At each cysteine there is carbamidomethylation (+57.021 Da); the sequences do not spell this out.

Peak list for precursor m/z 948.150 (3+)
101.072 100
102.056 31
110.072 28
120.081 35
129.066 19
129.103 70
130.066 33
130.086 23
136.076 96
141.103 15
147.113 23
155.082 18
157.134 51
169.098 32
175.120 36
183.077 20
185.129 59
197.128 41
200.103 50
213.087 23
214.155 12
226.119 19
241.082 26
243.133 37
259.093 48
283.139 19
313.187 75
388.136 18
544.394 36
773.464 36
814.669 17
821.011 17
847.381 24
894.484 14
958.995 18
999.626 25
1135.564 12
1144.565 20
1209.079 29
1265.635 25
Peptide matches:
1. IAQLEEELEEEQGN[Deamidated]TELINDRLKK - 0.50
2. IAQLEEELEEEQ[Deamidated]GNTELINDRLKK - 0.35
Source protein: Myosin-9 (MYH9, P35579) | Species: Homo sapiens | Measured neutral mass: 2841.428 Da
Labelled peaks (top candidate):
* 101.072 = immonium Q
* 102.056 = immonium E
* 129.103 = y1-H2O
* 130.086 = y1-NH3
* 147.113 = y1
* 157.134 = a2
* 185.129 = b2
* 313.187 = b3
* 388.136 = internal EEE
* 544.394 = y4
* 773.464 = y6
* 999.626 = y8
* 1135.564 = y19-H2O²⁺
* 1144.565 = y19²⁺
* 1209.079 = y20²⁺
* 1265.635 = y21²⁺

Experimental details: The sample was obtained from Homo sapiens. Sample details: material: peripheral blood mononuclear cells; treatment: inflammatory stimulation; extract: nuclear proteins; method: Q Exactive LC-MS/MS. Protease used: trypsin. Note that fragmentation was by HCD.